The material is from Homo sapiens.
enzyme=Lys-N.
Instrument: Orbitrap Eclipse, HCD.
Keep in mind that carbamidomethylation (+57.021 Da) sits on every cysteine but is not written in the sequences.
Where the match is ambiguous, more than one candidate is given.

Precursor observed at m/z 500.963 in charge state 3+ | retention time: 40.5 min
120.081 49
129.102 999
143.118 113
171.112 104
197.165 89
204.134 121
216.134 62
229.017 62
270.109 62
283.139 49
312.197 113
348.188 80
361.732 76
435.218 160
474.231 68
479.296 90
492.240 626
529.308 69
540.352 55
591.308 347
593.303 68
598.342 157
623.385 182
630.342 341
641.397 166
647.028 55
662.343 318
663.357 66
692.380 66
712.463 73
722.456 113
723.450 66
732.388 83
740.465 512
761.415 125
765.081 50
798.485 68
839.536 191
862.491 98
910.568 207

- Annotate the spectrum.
  204.13 = y2, 348.19 = y4, 435.22 = y5, 492.24 = y6, 591.31 = y7, 662.34 = y8, 761.42 = y9, 540.35 = b5, 641.40 = b6, 740.47 = b7, 839.54 = b8, 910.57 = b9, 474.23 = y6-H2O, 623.39 = b6-H2O, 312.20 = b6-H2O++, 722.46 = b7-H2O, 361.73 = b7-H2O++, 143.12 = VA-CO internal, 171.11 = VA internal, 216.13 = SK internal

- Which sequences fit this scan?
  #1 KVLQATVVAVGSGSKG: 0.99

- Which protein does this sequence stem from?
  10 kDa heat shock protein, mitochondrial (HSPE1, P61604), residues 40 to 55.

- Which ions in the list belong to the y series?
  y2, y4, y5, y6, y7, y8 and y9.

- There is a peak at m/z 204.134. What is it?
  At m/z 204.134: y2, corresponding to the last 2 residues (KG), charge 1+.